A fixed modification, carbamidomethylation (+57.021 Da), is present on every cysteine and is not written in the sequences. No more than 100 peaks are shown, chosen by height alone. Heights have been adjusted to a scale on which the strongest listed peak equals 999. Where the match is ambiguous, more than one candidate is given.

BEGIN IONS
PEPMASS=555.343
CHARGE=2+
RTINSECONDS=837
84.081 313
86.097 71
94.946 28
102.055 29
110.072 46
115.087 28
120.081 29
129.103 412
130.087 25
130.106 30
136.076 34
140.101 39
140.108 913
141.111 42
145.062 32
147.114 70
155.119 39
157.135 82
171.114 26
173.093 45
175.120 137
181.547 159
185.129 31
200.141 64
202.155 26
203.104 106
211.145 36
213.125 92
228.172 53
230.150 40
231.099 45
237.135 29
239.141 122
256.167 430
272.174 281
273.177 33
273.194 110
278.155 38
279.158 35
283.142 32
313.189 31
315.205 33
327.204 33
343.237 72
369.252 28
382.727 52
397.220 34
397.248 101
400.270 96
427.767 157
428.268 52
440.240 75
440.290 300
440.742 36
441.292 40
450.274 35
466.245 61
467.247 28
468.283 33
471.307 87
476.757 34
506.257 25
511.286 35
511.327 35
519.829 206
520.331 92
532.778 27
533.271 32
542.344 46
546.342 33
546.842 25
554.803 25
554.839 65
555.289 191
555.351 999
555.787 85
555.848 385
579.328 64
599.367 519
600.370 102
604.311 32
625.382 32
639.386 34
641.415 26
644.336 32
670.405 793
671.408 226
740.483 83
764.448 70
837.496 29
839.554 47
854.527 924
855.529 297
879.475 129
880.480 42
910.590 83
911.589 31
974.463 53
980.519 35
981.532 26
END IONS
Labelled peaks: y1 (175.120), y2 (272.174), y3 (400.270), y4 (471.307), y5 (542.344), y6 (599.367), y7 (670.405), y8 (854.527), y8^2+ (427.767), y9^2+ (519.829), b2 (256.167), b3 (440.290), b4 (511.327), b6 (639.386), y8-17 (837.496), b2-17 (239.141), a2 (228.172), precursor-18^2+ (546.342), precursor^2+ (555.351), AK internal (200.141), K[Propionyl]AG internal (313.189), K[Propionyl]K[Propionyl] internal (369.252), imm. K-17 (84.081), y2 isotope (273.177), y8^2+ isotope (428.268), b3 isotope (441.292), y9^2+ isotope (520.331), precursor-18^2+ isotope (546.842), precursor^2+ isotope (555.848), y6 isotope (600.370), y7 isotope (671.408), y8 isotope (855.529)
Suggested sequence: AK[Propionyl]K[Propionyl]AGAAKPR [0.90]
Modified residues: propionylation on K2 and propionylation on K3; Molecular formula: C49H88N16O13; Explained intensity: 60%; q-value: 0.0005; Order taken from the database: none

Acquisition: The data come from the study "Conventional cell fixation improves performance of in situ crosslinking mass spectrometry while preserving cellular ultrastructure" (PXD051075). The study's record names Escherichia coli and Homo sapiens. The sample: strain: A549; material: cells; treatment: 4% formaldehyde fixation; dose: 1 mM labeling reagent; time: 30 min labeling; medium: Ham's F-12K with 10% FBS. Cleaved with trypsin. Fragment spectra were generated by HCD and measured on Orbitrap Eclipse.